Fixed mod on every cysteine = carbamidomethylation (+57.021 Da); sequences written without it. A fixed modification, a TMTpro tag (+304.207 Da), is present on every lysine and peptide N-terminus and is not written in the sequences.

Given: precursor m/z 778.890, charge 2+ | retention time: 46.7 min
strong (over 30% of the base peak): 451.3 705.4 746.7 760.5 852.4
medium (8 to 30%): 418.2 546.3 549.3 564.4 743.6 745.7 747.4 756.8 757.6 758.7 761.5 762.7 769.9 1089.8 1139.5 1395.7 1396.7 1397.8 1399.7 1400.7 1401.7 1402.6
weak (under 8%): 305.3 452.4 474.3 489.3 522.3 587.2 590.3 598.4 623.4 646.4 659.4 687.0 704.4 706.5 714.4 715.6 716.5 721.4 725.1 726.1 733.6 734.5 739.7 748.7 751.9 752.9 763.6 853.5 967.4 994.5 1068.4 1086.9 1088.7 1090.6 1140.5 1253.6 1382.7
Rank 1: LATDMGTMQER
Estimated confidence: secure
Elemental formula: C57[13C]7H110N16[15N]2O22S2
Calculated monoisotopic mass: 1555.7659 Da
Share of listed intensity explained: 26%
Bonds covered: 8 of 10
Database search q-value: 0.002
Species: Homo sapiens
Specificity: one end was not made by the enzyme
Stretches of unproven order: G6-T7, M8-Q9
Assignments:
| m/z | ion |
|---|---|
| 418.2 | b1 |
| 489.3 | b2 |
| 546.3 | y4-NH3 |
| 590.3 | b3 |
| 646.4 | y5-H2O |
| 704.4 | y6-NH3 |
| 705.4 | b4 |
| 706.5 | b4+i |
| 721.4 | y6 |
| 769.9 | prec-H2O²⁺ |
| 852.4 | y7 |
| 853.5 | y7+i |
| 967.4 | y8 |
| 994.5 | b7 |
| 1068.4 | y9 |
| 1139.5 | y10 |
| 1140.5 | y10+i |
| 1253.6 | b9 |
| 1382.7 | b10 |

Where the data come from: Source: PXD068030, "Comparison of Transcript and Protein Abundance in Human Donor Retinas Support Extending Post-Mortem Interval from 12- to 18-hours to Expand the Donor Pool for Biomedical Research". The sample material stems from Homo sapiens. Experimental condition: material: retina (macular punch inferior to fovea); mixed in multiplex: post-mortem interval 12 h and 18 h, 7 donors; fraction: high pH fraction 21% acetonitrile. Protein digestion was performed with trypsin. Data were collected with CID fragmentation on Orbitrap Eclipse. Expect fragment mass errors of up to 0.5 m/z.